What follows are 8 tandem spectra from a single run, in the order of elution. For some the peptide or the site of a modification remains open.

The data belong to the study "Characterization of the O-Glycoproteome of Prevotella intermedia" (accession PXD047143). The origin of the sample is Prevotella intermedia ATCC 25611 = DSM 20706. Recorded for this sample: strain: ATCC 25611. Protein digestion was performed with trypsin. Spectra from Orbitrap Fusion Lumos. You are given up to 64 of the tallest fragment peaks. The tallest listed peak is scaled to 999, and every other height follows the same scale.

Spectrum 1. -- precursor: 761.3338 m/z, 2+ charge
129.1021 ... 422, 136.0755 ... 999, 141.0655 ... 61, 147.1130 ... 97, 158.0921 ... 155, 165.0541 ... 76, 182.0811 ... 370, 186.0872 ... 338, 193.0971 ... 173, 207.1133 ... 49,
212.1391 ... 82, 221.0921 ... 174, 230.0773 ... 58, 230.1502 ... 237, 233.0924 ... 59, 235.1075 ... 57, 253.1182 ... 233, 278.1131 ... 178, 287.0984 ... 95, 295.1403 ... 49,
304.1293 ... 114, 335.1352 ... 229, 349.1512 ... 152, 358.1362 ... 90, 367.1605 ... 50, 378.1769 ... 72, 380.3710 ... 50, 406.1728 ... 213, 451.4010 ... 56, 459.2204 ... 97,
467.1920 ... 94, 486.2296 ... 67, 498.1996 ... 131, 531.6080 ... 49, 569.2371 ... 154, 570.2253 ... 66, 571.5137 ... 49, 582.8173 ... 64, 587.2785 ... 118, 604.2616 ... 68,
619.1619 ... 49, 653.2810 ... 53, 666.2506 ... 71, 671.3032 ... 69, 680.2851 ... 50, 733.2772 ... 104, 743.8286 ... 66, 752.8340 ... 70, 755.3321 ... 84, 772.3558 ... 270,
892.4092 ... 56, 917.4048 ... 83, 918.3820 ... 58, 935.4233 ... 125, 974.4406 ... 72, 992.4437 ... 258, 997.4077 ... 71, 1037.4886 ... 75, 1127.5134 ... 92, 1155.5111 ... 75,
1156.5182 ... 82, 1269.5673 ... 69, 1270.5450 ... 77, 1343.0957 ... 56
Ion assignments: {"y1": 182.0811, "y2": 253.1182, "y3": 367.1605, "b2": 230.1502, "b4": 459.2204, "b6": 587.2785, "b8": 772.3558, "b9": 935.4233, "b10": 992.4437, "b11": 1155.5111, "y2-H2O": 235.1075, "y3-H2O": 349.1512, "y5-NH3": 570.2253, "y6-NH3": 733.2772, "b2-H2O": 212.1391, "b8-NH3": 755.3321, "b9-H2O": 917.4048, "b10-H2O": 974.4406, "a11": 1127.5134, "internal GQ-CO": 158.0921, "internal GQ": 186.0872, "internal YG-CO": 193.0971, "internal YG": 221.0921, "internal ND": 230.0773, "internal YN": 278.1131, "internal NDG": 287.0984, "internal GYN": 335.1352, "internal NDGA": 358.1362, "internal GQYG": 406.1728, "internal YGYN": 498.1996, "imm. Y": 136.0755, "b11 iso1": 1156.5182}
Rank 1: TKNDGAGQYGYNAY - firm, 99%
Error: -0.1 ppm

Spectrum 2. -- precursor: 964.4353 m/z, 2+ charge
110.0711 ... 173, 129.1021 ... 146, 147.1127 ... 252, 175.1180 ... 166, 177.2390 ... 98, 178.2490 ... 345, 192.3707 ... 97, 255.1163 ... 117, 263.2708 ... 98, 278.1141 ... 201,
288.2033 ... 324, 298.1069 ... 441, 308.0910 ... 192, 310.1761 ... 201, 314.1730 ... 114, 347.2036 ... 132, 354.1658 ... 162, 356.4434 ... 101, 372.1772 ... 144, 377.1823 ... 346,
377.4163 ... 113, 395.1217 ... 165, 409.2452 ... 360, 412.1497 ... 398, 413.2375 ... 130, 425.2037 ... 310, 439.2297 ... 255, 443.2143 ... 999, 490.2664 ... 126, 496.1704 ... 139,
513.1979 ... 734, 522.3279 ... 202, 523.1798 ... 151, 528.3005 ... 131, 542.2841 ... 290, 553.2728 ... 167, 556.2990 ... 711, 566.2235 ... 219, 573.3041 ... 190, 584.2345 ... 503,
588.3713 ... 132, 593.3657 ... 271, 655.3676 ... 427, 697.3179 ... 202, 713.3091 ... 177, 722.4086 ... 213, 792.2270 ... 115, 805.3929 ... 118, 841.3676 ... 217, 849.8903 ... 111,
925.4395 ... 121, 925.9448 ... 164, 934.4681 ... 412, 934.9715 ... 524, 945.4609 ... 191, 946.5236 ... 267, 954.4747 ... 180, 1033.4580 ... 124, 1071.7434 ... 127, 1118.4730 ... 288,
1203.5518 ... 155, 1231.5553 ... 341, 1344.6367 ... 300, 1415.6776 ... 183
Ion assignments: {"y1": 147.1127, "y2": 298.1069, "y3": 412.1497, "y4": 513.1979, "y5": 584.2345, "y6": 697.3179, "b4": 439.2297, "b5": 553.2728, "b6": 713.3091, "b7": 841.3676, "b10": 1118.4730, "b11": 1231.5553, "b12": 1344.6367, "b13": 1415.6776, "y1-H2O": 129.1021, "y3-NH3": 395.1217, "y4-NH3": 496.1704, "y5-H2O": 566.2235, "a11": 1203.5518, "internal GYG": 278.1141, "imm. H": 110.0711}
Rank 1: STIHNC[Carbamidomethyl]QGYGLLATNC[Trioxidation]K - fair, 70%

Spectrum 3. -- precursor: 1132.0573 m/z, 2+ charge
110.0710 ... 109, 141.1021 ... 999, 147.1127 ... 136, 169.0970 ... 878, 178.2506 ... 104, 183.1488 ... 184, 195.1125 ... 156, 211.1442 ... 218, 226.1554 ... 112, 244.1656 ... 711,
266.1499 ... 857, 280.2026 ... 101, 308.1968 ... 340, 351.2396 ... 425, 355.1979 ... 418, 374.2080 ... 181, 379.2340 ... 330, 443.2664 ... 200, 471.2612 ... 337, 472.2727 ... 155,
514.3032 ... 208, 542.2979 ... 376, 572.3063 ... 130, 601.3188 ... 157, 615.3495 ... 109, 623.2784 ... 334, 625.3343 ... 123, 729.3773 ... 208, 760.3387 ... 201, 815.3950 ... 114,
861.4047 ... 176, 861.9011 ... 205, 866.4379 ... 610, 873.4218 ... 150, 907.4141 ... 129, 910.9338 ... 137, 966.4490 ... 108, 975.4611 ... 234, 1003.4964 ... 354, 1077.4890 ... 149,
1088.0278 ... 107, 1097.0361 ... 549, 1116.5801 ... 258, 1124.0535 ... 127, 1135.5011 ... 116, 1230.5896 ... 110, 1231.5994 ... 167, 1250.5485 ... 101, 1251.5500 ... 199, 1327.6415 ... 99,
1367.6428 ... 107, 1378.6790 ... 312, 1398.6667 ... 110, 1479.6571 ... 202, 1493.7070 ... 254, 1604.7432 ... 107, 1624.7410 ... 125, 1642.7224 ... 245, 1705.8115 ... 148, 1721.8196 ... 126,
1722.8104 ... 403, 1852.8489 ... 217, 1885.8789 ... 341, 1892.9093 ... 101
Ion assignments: {"y1": 147.1127, "y2": 244.1656, "y4": 472.2727, "y5": 601.3188, "y6": 729.3773, "y7": 866.4379, "y8": 1003.4964, "y9": 1116.5801, "y14": 1721.8196, "b2": 169.0970, "b3": 266.1499, "b4": 379.2340, "b5": 542.2979, "y2-H2O": 226.1554, "y3-H2O": 355.1979, "y18-NH3(2+)": 1088.0278, "b6-H2O": 625.3343, "a2": 141.1021, "a4": 351.2396, "a5": 514.3032, "internal PI-CO": 183.1488, "internal PP": 195.1125, "internal PI": 211.1442, "internal PPI": 308.1968, "internal PIY": 374.2080, "internal PPIY": 471.2612, "internal PPIYT": 572.3063, "imm. H": 110.0710}
Rank 1: APPIYTQDFNLHHQEVEPK - firm, 99%
Error: -3.0 ppm

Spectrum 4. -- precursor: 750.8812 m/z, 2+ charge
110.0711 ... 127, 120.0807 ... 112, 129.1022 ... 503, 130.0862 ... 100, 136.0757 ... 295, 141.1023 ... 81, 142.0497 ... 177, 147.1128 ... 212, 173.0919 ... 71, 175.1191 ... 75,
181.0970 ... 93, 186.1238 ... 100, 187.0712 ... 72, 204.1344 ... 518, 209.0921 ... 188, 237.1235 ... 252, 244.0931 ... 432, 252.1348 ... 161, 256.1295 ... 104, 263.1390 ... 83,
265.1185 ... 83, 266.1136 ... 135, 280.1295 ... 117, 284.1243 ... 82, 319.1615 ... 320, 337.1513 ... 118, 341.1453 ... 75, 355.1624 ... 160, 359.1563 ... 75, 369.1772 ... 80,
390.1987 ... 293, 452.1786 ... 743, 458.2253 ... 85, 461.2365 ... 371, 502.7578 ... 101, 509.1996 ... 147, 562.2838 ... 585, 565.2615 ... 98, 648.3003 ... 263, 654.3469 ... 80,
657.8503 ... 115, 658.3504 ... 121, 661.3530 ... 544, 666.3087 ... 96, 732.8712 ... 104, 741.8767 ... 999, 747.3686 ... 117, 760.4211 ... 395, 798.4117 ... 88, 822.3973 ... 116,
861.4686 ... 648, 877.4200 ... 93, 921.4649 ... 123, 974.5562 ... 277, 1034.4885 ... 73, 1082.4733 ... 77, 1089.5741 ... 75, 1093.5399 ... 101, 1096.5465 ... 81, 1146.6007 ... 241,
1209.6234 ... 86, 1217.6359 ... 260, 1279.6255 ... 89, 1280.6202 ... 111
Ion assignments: {"y1": 147.1128, "y2": 204.1344, "y3": 319.1615, "y4": 390.1987, "y5": 461.2365, "y6": 562.2838, "y7": 661.3530, "y8": 760.4211, "y9": 861.4686, "y10": 974.5562, "y11": 1089.5741, "y12": 1146.6007, "y13": 1217.6359, "y14(2+)": 657.8503, "b2": 187.0712, "b3": 284.1243, "b4": 355.1624, "y1-H2O": 129.1022, "y1-NH3": 130.0862, "y2-H2O": 186.1238, "b3-H2O": 266.1136, "b4-H2O": 337.1513, "b6-H2O": 509.1996, "b9-H2O": 822.3973, "b10-H2O": 921.4649, "b14-H2O": 1279.6255, "a3": 256.1295, "p-H2O(2+)": 741.8767, "internal TA": 173.0919, "internal AGD": 244.0931, "internal PAGD": 341.1453, "internal TAAD": 359.1563, "y14(2+) iso1": 658.3504, "b14-H2O iso1": 1280.6202}
Rank 1: GQ[Deamidated]PAGDLTVVTAADGK - firm, 98%
Error: +0.7 ppm

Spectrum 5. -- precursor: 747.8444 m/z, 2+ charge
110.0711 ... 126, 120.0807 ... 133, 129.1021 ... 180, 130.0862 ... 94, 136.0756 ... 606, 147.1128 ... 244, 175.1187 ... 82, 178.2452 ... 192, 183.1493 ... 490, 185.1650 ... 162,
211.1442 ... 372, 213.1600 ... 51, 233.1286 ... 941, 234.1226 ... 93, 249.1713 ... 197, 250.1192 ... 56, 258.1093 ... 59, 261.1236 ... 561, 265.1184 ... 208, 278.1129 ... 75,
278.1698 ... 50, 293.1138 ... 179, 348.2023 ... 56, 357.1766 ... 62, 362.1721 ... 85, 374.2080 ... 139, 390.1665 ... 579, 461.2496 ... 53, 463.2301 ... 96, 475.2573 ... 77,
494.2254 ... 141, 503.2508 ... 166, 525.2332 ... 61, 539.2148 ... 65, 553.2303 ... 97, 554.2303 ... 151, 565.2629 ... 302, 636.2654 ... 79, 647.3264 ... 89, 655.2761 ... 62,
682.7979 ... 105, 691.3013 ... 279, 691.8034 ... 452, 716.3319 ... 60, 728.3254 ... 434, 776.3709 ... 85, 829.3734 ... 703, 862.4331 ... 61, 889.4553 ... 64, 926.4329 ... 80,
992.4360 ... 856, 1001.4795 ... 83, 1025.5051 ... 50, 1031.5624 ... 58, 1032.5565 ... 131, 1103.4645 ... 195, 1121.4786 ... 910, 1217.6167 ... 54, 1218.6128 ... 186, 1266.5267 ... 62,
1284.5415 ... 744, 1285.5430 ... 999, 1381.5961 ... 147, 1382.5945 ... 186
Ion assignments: {"y1": 147.1128, "y4": 494.2254, "y5": 565.2629, "y6": 728.3254, "y7": 829.3734, "y8": 992.4360, "y9": 1121.4786, "y10": 1284.5415, "y11": 1381.5961, "y11(2+)": 691.3013, "b2": 211.1442, "b3": 374.2080, "b4": 503.2508, "y1-H2O": 129.1021, "y1-NH3": 130.0862, "y9-H2O": 1103.4645, "y10-H2O": 1266.5267, "a2": 183.1493, "a4": 475.2573, "internal PY-CO": 233.1286, "internal PY": 261.1236, "internal YT": 265.1184, "internal YE": 293.1138, "internal PYE": 390.1665, "internal PYEY": 553.2303, "imm. Y": 136.0756, "y11(2+) iso1": 691.8034, "y10 iso1": 1285.5430, "y11 iso1": 1382.5945}
Rank 1: LPYEYTYAD[Dehydrated]SYK - tentative, 50%; else LPYEYTYADS[Dehydrated]YK - tentative, 40%

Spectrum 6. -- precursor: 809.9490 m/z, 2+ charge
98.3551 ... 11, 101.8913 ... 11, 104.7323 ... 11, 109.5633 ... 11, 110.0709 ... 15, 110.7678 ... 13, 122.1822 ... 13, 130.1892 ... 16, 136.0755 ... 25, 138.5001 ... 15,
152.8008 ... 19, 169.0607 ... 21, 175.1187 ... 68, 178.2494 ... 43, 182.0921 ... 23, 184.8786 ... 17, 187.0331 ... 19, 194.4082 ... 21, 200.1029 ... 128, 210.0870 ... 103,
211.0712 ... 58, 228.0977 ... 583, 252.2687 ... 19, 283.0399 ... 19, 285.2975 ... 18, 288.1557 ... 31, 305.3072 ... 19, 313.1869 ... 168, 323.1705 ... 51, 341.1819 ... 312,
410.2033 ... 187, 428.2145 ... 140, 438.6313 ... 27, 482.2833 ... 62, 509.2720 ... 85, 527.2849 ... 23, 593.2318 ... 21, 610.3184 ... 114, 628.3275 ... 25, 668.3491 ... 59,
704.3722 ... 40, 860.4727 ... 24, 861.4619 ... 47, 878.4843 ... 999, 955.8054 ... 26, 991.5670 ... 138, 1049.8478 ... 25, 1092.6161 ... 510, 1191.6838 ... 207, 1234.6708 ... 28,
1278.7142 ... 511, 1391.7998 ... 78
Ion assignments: {"y1": 175.1187, "y4": 482.2833, "y6": 668.3491, "y8": 878.4843, "y9": 991.5670, "y10": 1092.6161, "y11": 1191.6838, "y12": 1278.7142, "y13": 1391.7998, "b2": 228.0977, "b3": 341.1819, "b4": 428.2145, "b5": 527.2849, "b6": 628.3275, "y8-H2O": 860.4727, "y8-NH3": 861.4619, "b2-H2O": 210.0870, "b2-NH3": 211.0712, "b3-H2O": 323.1705, "b4-H2O": 410.2033, "b5-H2O": 509.2720, "b6-H2O": 610.3184, "a2": 200.1029, "a3": 313.1869, "internal SVT": 288.1557, "imm. H": 110.0709}
Rank 1: [Acetyl]-NALSVTIPLGEGIHR - fair, 75%

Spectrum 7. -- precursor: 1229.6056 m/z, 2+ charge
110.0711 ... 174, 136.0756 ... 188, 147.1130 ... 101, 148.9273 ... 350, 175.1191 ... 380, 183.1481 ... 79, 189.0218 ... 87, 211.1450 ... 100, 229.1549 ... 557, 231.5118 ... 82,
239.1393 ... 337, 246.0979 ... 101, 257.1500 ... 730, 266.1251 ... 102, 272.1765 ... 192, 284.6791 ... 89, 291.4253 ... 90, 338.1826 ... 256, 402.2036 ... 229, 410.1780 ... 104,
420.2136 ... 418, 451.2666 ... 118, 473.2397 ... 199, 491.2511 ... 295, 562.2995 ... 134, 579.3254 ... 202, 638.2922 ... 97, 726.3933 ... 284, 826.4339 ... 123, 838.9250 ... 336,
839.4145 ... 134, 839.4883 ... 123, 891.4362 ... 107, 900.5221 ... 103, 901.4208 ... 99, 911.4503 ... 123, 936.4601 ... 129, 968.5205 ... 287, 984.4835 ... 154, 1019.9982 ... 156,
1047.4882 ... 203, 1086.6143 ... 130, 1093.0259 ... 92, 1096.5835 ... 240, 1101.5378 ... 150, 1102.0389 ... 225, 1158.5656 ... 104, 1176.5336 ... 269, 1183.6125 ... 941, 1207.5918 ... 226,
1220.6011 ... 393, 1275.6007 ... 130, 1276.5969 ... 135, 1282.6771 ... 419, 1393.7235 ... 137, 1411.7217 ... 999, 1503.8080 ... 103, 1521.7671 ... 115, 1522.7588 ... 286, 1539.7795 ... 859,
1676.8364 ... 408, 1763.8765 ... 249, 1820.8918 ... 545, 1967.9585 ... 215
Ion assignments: {"y1": 175.1191, "y2": 338.1826, "y3": 451.2666, "y4": 579.3254, "y5": 726.3933, "y7": 968.5205, "y8": 1096.5835, "y9": 1183.6125, "y10": 1282.6771, "y11": 1411.7217, "y12": 1539.7795, "y13": 1676.8364, "y13(2+)": 838.9250, "y14": 1763.8765, "y15": 1820.8918, "y16": 1967.9585, "y16(2+)": 984.4835, "y17(2+)": 1019.9982, "y18(2+)": 1101.5378, "b2": 257.1500, "b3": 420.2136, "b4": 491.2511, "b9": 1047.4882, "b10": 1176.5336, "b11": 1275.6007, "y4-NH3": 562.2995, "y11-H2O": 1393.7235, "y12-H2O": 1521.7671, "y12-NH3": 1522.7588, "y18-NH3(2+)": 1093.0259, "b2-H2O": 239.1393, "b3-H2O": 402.2036, "b4-H2O": 473.2397, "b8-H2O": 901.4208, "a2": 229.1549, "p-H2O(2+)": 1220.6011, "internal HQ": 266.1251, "internal GSHQ": 410.1780, "imm. H": 110.0711, "imm. Y": 136.0756, "y18(2+) iso1": 1102.0389, "b11 iso1": 1276.5969}
Rank 1: [Acetyl]-TLYAFGSHQEVSQELFQLYR - fair, 75%

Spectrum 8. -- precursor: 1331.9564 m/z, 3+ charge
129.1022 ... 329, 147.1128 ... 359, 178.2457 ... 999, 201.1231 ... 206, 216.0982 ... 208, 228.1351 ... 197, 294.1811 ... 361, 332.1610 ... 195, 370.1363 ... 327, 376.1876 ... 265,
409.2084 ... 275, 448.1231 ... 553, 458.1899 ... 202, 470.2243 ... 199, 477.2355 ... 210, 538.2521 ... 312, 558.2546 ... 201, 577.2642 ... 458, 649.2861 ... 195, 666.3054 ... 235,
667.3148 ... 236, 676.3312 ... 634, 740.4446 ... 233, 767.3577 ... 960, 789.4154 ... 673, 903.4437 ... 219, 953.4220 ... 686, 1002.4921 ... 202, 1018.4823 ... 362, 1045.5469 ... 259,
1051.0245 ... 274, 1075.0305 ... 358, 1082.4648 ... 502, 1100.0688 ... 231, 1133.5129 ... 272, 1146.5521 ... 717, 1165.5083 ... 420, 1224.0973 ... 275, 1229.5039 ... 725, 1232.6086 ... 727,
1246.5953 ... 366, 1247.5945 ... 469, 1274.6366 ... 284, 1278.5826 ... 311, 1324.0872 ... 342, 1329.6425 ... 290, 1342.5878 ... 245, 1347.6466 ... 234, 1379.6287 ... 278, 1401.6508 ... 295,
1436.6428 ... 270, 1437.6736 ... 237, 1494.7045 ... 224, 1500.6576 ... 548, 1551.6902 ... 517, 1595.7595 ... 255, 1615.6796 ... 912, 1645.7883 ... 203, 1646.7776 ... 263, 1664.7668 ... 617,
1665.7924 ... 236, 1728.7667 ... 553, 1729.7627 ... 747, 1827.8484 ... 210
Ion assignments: {"y1": 147.1128, "y2": 294.1811, "y3": 409.2084, "y4": 538.2521, "y5": 666.3054, "y6": 767.3577, "y8": 953.4220, "y9": 1082.4648, "y10": 1229.5039, "y11": 1342.5878, "y13": 1500.6576, "y14": 1615.6796, "y15": 1728.7667, "y16": 1827.8484, "b5": 577.2642, "b6": 676.3312, "b7": 789.4154, "b9": 1018.4823, "b10": 1133.5129, "b11": 1246.5953, "b12": 1347.6466, "b13": 1494.7045, "b14": 1595.7595, "b23(2+)": 1247.5945, "b31(2+)": 1664.7668, "y1-H2O": 129.1022, "y5-NH3": 649.2861, "y10-CH4SO": 1165.5083, "y11-CH4SO": 1278.5826, "y12-CH4SO": 1379.6287, "y14-CH4SO": 1551.6902, "b4-NH3(2+)": 216.0982, "b10-H2O(2+)": 558.2546, "b12-H2O": 1329.6425, "internal LN": 228.1351, "internal FEV": 376.1876, "internal LNDD": 458.1899, "internal DITF": 477.2355, "y15 iso1": 1729.7627}
Rank 1: DGKFEVLNDDITFTIDGNTAVLN[Deamidated]GTIM[Oxidation]EGETQEDFK - firm, 99%
Error: +2.8 ppm